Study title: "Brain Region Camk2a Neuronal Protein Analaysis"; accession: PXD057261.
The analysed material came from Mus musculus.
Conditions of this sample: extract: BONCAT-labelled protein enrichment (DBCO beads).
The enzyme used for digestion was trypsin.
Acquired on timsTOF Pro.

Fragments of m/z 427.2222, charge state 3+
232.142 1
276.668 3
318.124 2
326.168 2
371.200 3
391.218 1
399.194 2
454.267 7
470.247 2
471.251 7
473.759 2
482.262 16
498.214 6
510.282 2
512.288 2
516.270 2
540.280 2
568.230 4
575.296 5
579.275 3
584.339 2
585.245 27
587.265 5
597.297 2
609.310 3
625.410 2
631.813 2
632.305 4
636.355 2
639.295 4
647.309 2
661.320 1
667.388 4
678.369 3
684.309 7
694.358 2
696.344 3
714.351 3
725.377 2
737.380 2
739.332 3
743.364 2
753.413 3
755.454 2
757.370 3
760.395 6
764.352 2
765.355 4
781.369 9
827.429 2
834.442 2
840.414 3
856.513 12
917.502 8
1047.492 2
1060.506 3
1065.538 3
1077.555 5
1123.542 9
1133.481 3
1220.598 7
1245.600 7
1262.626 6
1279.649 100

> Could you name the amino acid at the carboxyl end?
The residue is arginine (R).

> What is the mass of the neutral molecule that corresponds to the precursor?
It comes to 1278.645 Da, via (m/z − 1.00728) × 3.

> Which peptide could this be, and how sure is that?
{"RRWPVSYC(+57.02)R": "confident, 99%"}

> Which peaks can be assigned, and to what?
p at 1279.649; y4 at 585.245; b3-NH3 at 482.262; y6 at 781.369; y8 at 1123.542; y5 at 684.309; y3 at 498.214; y2-NH3 at 318.124; y6-NH3 at 764.352

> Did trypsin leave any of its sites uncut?
Uncut after R1 and R2; total 2.

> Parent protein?
Saccharopine dehydrogenase-like oxidoreductase (Sccpdh, Q8R127), residues 231 to 239.

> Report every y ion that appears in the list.
y3, y4, y5, y6 and y8.